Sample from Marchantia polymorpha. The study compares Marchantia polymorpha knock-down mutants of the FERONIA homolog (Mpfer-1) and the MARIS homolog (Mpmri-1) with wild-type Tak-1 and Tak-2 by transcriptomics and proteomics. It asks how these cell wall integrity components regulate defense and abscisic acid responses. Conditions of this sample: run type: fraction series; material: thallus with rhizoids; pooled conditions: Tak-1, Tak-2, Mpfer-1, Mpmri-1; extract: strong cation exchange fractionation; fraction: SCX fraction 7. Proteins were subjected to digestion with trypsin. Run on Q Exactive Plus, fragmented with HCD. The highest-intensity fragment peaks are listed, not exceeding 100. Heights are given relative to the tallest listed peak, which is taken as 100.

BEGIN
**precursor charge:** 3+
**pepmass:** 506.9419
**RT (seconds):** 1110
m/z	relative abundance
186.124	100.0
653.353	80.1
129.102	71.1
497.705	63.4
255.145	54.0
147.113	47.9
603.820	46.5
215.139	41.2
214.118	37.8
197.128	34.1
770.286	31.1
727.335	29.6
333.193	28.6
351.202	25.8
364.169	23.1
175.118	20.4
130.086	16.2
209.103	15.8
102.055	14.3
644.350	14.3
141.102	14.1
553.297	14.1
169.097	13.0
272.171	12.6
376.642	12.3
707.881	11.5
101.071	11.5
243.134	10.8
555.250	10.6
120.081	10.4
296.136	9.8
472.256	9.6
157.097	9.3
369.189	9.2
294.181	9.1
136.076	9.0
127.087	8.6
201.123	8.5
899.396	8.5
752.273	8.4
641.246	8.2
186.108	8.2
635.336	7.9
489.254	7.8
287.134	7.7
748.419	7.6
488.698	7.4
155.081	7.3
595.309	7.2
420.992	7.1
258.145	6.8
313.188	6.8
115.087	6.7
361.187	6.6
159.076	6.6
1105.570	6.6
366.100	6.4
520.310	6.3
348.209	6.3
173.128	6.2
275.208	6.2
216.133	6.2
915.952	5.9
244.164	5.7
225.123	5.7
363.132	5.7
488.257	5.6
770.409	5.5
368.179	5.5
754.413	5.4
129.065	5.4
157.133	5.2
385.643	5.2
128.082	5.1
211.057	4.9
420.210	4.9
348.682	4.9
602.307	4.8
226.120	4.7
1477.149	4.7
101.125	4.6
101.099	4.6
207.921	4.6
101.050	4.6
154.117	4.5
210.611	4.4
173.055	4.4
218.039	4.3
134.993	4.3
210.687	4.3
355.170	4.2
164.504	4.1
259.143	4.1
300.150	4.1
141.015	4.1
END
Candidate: NVVTNDKLDGTSKK
Confidence in the match: 0.99
Other candidates: -
Formula: C63H111N19O24; Monoisotopic mass: 1517.8049 Da; Precursor mass error: -0.7 ppm; Explained intensity: 36%; Taxon: Marchantia polymorpha
Annotation: {"129.10": "y1-H2O", "130.09": "y1-NH3", "147.11": "y1", "186.12": "a2", "214.12": "b2", "275.21": "y2", "313.19": "b3", "520.31": "y5", "553.30": "y10(2+)", "595.31": "y11-NH3(2+)", "603.82": "y11(2+)", "635.34": "y6", "644.35": "y12-H2O(2+)", "653.35": "y12(2+)", "748.42": "y7"}